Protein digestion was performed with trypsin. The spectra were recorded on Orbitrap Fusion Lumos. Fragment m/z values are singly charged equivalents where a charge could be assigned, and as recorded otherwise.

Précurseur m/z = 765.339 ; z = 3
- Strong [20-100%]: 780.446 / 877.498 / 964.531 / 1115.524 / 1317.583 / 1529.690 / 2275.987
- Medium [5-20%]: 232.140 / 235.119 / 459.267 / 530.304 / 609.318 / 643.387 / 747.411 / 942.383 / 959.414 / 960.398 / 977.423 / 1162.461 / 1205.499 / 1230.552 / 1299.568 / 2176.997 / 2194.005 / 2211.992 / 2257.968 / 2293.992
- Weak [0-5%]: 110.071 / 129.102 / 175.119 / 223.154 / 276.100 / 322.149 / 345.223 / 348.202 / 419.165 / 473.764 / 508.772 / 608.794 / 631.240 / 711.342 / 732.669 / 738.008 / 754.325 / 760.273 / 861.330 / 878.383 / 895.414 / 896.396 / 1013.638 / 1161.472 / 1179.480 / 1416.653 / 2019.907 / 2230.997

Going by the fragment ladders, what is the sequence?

For precursor m/z 765.339 and charge 3+: neutral mass 2292.995 Da.

Here is the y series, read from the C-terminus and starting from water plus a proton (19.018):
y1 175.119: +156.101 = R
y2 232.140: +57.021 = G
y3 345.223: +113.083 = L/I
y4 459.267: +114.044 = N
y5 530.304: +71.037 = A
y6 643.387: +113.083 = L/I
y7 780.446: +137.059 = H
y8 877.498: +97.052 = P
y9 964.531: +87.033 = S
y10 1115.524: +150.993 = C(+47.98)
y11 1230.552: +115.028 = D
y12 1317.583: +87.031 = S
y13 1416.653: +99.070 = V
Step from the last y ion to MH+: 877.35 = a gap that this step does not resolve

The b series goes from the N-terminus, and its starting value is a proton (1.007):
b2 276.100: +275.093 = tentatively M(+15.99) + Q, order unknown
b(n) 977.423: +701.323 = a gap that this step does not resolve
b(n) 1179.480: +202.057 = tentatively D + S, order unknown

b 276.100 plus y 1416.653 differs from the neutral mass plus two protons by 602.26 = a gap that this step does not resolve

Putting the steps together: (275.093 Da)(602.26 Da)VSDC[Trioxidation]SPHLANLGR. This is not a full sequence. Mass does not tell L from I, so L stands for either.

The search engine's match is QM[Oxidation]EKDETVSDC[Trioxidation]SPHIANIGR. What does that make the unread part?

The gap of 275.093 is QM[Oxidation], calculated 275.094.
The gap of 602.26 is EKDET, calculated 602.255.
Whole peptide: calculated 2292.995 Da, measured 2292.995.

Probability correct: 90%
Identified fragments:
ion	m/z
y1	175.119
y2	232.140
y3	345.223
y4	459.267
y5	530.304
y6	643.387
y7	780.446
y8	877.498
y9	964.531
y10	1115.524
y11	1230.552
y12	1317.583
y13	1416.653
b2	276.100
b8	977.423
b10	1179.480
y9-H2O(2+)	473.764
y12-H2O	1299.568
b5-NH3	631.240
b6-NH3	760.273
b7-NH3	861.330
b8-H2O	959.414
b8-NH3	960.398
b10-H2O	1161.472
b10-NH3	1162.461
p	2293.992
int(PH)	235.119
int(SPH)	322.149
int(PHI)	348.202
imm(H)	110.071